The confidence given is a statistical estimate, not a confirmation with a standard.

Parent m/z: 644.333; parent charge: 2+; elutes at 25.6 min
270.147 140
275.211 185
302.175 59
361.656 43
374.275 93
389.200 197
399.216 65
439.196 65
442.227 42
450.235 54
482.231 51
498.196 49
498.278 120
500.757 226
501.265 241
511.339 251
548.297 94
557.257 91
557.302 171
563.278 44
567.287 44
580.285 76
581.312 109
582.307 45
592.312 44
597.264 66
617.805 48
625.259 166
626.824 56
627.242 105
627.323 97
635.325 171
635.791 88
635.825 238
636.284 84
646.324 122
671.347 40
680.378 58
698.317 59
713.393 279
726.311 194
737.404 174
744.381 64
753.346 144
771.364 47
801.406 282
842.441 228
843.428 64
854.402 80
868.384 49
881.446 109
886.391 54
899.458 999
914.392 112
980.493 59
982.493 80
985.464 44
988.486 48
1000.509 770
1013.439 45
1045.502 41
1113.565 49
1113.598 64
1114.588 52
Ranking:
1. SSLTGESDHVKK | 0.99
Mods: none | Theoretical neutral mass: 1286.6466 Da | Bonds covered: 8 of 11 | Peptide ends: one end was not made by the enzyme | Order taken from the database: S7-D8
Fragment assignments: [(275.211, "y2 +KK"), (374.275, "y3 +V"), (511.339, "y4 +H"), (713.393, "y6 +SD"), (842.441, "y7 +E"), (899.458, "y8 +G"), (450.235, "y8 2+"), (1000.509, "y9 +T"), (500.757, "y9 2+"), (1113.598, "y10 +L"), (557.302, "y10 2+"), (389.200, "b4"), (914.392, "b9"), (1013.439, "b10 +V"), (881.446, "y8-H2O"), (982.493, "y9-H2O"), (548.297, "y10-H2O 2+"), (592.312, "y11-NH3 2+"), (270.147, "b3-H2O"), (557.257, "b6-H2O"), (886.391, "a9"), (985.464, "a10"), (635.325, "parent-H2O 2+"), (635.825, "parent-NH3 2+"), (439.196, "SDHV internal")]

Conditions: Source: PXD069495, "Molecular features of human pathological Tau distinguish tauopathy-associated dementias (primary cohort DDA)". Source species: Homo sapiens. Conditions of this sample: material: cerebral cortex; clinical group: Alzheimer disease; extract: sarkosyl-insoluble fraction. Peptides were generated by digestion with trypsin. The measurements were made on timsTOF Pro.